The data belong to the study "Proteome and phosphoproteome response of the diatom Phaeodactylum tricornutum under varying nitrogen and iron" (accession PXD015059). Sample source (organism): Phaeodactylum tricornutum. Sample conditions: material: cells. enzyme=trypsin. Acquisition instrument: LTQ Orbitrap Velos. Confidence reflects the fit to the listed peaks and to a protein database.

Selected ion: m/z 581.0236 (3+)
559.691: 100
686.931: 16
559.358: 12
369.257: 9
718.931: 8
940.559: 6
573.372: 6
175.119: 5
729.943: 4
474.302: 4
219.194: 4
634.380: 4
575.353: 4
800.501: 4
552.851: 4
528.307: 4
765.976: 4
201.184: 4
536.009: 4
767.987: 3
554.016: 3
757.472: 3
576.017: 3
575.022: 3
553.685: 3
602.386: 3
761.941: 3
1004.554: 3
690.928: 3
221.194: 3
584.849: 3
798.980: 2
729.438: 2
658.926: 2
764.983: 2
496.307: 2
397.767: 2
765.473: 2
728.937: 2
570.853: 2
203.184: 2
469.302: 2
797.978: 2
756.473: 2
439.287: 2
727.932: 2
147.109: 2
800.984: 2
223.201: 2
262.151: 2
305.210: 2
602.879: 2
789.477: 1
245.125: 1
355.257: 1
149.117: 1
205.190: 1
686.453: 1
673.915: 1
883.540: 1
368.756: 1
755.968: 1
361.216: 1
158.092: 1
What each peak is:
* 175.119 = y1 +R
* 262.151 = y2 +S
* 361.216 = y3 +V
* 474.302 = y4 +L
* 573.372 = y5 +V
* 686.453 = y6 +I
* 800.501 = y7 +N
* 1004.554 = y9 +GM[+15.9949]
* 369.257 = b1^2 +[+304.2054]-K[+304.2054]
* 397.767 = b2^2 +G
* 528.307 = b4^2 +M[+15.9949]N
* 584.849 = b5^2 +I
* 634.380 = b6^2 +V
* 690.928 = b7^2 +L
* 158.092 = y1-17
* 245.125 = y2-17
* 940.559 = y9-64
* 559.691 = precursor-64^3
* 575.022 = precursor-18^3
* 575.353 = precursor-17^3
* 305.210 = intact tag
Potential peptides:
1. [+304.2054]-K[+304.2054]GM[+15.9949]NIVLVSR 0.99
Modified residues: an iTRAQ 8-plex tag on the N-terminus, an iTRAQ 8-plex tag on K1 and oxidation on M3; Elemental formula: C62[13C]14H137N21[15N]2O20S; Monoisotopic mass: 1740.0541 Da; Mass error: -3.0 ppm; Matched intensity: 57%; Bonds covered: 9 of 9; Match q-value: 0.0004; Organism: Phaeodactylum tricornutum; Precursor neutral mass: 1740.049 Da